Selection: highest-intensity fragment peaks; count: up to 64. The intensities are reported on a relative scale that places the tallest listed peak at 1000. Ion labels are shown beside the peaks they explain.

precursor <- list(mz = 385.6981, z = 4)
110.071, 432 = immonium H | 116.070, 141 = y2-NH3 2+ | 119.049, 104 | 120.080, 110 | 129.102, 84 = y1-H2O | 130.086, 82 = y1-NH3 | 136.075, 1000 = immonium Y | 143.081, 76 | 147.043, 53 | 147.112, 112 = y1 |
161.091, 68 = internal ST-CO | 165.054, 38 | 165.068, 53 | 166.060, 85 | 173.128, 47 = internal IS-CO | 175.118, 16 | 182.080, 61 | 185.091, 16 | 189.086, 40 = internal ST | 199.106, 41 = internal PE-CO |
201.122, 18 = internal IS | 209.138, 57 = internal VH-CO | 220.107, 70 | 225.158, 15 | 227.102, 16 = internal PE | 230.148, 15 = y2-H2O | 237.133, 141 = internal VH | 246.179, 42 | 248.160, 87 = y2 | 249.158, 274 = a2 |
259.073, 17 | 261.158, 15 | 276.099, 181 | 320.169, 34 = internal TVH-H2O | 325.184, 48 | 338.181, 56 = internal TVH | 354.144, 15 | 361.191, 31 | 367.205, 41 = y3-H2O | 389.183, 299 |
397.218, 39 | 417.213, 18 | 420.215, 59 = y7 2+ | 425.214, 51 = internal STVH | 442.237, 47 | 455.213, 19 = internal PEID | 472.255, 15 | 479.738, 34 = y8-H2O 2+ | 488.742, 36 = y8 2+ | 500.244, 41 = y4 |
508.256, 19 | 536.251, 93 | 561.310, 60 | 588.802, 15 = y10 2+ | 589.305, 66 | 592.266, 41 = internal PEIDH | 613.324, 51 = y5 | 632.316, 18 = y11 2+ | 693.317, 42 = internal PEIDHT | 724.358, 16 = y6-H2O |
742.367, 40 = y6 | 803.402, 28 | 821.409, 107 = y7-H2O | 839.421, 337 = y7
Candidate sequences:
1. YISTVHPEIDHTK (90%)
Modifications: none
Backbone bonds with an ion: 9 of 12
Protein: Threonine dehydratase, mitochondrial (ILV1, P00927)
Species: Saccharomyces cerevisiae
Measured neutral mass: 1538.763 Da

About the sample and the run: Organism(s): Saccharomyces cerevisiae. The sample: material: whole cell lysate, affinity pulldown eluate; medium: YPD; time: mid-exponential phase. The protease used was trypsin. The peptides were measured on Q Exactive.